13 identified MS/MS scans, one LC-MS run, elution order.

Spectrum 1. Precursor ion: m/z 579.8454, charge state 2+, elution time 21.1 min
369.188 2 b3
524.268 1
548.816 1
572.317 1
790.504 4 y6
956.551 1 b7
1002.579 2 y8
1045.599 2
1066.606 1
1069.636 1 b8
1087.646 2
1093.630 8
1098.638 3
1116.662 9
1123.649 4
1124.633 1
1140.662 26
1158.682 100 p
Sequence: RPDKRFRLA
Probability: 0.90

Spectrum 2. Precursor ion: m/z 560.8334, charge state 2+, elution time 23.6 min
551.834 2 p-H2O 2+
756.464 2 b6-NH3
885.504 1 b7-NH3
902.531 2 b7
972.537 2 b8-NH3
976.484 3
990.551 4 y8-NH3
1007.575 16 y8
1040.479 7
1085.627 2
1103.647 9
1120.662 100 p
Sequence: LPRRIHESL
Probability: 0.90

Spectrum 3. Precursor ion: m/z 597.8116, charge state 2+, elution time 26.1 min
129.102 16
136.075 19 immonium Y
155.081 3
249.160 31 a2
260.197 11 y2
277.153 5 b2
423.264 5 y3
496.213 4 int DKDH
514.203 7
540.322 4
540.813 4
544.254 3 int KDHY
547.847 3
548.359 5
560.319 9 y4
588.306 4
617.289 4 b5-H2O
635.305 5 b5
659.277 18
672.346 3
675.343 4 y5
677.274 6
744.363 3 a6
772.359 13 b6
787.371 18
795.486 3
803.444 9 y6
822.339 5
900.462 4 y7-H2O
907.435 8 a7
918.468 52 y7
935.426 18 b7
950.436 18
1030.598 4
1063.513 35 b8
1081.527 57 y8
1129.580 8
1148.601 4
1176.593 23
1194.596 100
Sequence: LYDKDHYKL
Probability: 0.99

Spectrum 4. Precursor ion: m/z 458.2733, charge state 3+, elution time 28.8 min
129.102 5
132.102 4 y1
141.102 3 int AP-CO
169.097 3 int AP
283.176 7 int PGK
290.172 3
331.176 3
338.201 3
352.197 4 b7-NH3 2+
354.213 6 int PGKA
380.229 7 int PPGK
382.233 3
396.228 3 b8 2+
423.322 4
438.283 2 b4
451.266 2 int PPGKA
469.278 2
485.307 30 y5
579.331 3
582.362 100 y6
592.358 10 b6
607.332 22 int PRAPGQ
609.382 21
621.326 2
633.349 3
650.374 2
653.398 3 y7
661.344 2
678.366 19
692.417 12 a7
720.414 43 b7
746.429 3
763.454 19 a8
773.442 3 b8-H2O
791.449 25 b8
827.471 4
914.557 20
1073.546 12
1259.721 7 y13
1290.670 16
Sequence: LPRAPGQAPPGKAL
Probability: 0.99

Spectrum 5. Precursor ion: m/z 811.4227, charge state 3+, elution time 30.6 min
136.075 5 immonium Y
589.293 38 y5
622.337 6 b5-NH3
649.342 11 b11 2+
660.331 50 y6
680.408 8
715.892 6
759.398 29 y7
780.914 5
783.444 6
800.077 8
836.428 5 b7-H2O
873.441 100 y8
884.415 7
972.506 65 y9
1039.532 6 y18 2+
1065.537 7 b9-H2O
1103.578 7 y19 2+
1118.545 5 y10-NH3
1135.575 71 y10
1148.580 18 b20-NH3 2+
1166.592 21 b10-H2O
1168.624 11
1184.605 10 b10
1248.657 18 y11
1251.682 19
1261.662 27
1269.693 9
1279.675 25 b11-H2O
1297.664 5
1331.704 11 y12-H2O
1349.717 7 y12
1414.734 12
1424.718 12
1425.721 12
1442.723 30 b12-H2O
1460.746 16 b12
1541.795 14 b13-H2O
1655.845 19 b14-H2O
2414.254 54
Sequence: EPKQRQSTQTLYVNVAPRDTT
Probability: 0.99

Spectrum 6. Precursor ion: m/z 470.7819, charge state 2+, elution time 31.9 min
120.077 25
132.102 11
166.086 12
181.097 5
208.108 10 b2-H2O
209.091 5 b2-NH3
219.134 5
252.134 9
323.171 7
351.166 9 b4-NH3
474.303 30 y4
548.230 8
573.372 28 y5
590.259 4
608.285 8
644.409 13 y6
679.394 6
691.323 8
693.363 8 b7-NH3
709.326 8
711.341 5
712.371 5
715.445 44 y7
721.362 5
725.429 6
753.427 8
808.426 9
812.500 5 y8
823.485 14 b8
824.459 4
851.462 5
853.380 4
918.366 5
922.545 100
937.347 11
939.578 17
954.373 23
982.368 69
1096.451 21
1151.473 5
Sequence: QPAAVSRIV
Probability: 0.99

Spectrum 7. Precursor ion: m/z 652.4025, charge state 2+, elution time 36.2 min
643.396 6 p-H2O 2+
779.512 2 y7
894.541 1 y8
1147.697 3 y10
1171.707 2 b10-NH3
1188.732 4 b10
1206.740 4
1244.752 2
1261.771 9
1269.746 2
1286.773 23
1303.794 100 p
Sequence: RPRDALPRLLP
Probability: 0.90

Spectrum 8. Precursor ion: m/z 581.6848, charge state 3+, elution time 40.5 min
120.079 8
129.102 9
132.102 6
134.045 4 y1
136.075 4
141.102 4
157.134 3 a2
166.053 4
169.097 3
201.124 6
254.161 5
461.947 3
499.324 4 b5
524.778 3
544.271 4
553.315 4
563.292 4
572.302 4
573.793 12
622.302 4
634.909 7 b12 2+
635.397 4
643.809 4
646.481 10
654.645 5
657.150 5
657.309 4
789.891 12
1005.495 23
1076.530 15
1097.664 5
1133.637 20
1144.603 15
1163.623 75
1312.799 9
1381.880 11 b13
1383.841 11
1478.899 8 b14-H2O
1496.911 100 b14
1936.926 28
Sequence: LASKVTRLKSLALDID
Probability: 0.90

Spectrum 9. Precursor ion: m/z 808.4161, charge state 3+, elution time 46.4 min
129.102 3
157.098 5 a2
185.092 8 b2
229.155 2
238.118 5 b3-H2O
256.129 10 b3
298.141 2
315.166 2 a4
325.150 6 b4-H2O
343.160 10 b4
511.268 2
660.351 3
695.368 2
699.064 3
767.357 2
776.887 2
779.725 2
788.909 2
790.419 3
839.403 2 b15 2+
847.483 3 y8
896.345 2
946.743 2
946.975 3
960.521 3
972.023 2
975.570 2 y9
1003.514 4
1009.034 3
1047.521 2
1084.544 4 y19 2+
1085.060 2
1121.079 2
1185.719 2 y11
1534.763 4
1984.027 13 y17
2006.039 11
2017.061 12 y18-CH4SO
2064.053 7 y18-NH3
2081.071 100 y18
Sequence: SPASPPNYM(ox)YNPIKTLKTNTIG
Probability: 0.90

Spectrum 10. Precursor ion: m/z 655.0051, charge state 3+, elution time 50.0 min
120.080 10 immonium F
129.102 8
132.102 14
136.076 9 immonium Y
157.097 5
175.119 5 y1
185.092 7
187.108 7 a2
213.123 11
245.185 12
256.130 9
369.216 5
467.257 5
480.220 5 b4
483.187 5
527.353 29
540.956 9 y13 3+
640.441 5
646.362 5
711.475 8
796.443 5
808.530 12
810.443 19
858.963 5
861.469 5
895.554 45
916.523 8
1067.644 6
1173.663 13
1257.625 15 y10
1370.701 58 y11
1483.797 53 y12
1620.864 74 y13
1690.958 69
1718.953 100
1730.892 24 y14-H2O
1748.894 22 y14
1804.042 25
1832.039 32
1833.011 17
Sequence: DVQHIIVFTATRYEDR
Probability: 0.90

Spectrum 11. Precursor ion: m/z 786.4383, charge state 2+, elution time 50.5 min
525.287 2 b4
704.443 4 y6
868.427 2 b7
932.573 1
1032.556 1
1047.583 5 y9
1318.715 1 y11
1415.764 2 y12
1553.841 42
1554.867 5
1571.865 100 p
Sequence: RPRDDLDRLGVFL
Probability: 0.90

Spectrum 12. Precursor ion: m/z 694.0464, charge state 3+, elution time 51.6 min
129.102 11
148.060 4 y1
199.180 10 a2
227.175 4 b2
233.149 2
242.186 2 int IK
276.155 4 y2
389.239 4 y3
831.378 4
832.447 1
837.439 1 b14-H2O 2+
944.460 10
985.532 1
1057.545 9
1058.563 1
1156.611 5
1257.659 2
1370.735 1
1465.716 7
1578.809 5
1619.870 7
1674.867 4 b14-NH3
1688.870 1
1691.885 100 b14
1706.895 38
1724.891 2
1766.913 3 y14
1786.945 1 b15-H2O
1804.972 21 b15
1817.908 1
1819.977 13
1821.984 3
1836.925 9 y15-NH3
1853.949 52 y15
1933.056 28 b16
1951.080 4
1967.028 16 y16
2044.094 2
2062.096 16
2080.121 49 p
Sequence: LLSFVRDLNQYRADIKE
Probability: 0.90

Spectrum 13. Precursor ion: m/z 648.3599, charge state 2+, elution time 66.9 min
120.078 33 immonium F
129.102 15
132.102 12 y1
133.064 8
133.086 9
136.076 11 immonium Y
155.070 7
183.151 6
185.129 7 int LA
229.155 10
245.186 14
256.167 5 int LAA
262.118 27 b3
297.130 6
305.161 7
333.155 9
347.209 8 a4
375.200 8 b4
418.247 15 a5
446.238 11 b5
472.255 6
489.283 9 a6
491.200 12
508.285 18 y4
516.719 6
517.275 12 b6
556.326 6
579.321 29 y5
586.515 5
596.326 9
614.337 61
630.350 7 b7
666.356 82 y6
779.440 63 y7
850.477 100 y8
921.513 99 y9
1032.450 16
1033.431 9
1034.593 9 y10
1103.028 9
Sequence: GGFLAALSAGRYL
Probability: 0.99

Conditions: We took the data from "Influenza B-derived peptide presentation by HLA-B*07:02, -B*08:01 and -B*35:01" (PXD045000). The sample originates from Homo sapiens. No protease digestion was performed before the peptides were measured. Instrument = Q Exactive.